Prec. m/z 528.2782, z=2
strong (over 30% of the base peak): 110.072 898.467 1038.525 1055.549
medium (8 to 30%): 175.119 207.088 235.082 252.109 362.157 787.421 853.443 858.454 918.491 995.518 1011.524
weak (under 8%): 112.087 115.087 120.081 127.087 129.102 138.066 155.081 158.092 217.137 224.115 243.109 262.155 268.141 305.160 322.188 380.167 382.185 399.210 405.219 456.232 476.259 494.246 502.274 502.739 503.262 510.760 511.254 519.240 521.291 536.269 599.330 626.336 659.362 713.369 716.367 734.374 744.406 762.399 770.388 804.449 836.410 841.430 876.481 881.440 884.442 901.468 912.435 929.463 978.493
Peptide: HNQRPTFR
Reliability: confident, 99%
Modifications: none; Theoretical neutral mass: 1054.5421 Da; Precursor error: -0.2 ppm; Share of listed intensity explained: 61%; Bond coverage: 6 of 7; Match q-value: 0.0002; From protein: Filamin-A (Flna, Q8BTM8); Protein positions: 93-100; Taxon: Mus musculus; Precursor neutral mass: 1054.542 Da
Interpreted peaks:
mz,ion
110.072,immonium H
112.087,immonium R-NH3
120.081,immonium F
158.092,y(1)-NH3
175.119,y(1)
224.115,a(2)
235.082,b(2)-NH3
252.109,b(2)
305.160,y(2)-NH3
322.188,y(2)
362.157,b(3)-H2O
380.167,b(3)
399.210,int NQR
502.274,y(4)-H2O
503.262,y(4)-NH3
519.240,b(4)-NH3
536.269,b(4)
659.362,y(5)-NH3
734.374,b(6)
787.421,y(6)-NH3
804.449,y(6)
853.443,a(7)
881.440,b(7)
901.468,y(7)-NH3
918.491,y(7)
1055.549,precursor

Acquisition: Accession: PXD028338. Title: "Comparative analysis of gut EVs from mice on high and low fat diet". Organism: Mus musculus. Sample details: material: small intestine-derived extracellular vesicles; treatment: high-fat diet; extract: ultracentrifugation and sucrose cushion EV pellet. Proteins were subjected to digestion with trypsin. Note that the instrument was Q Exactive HF.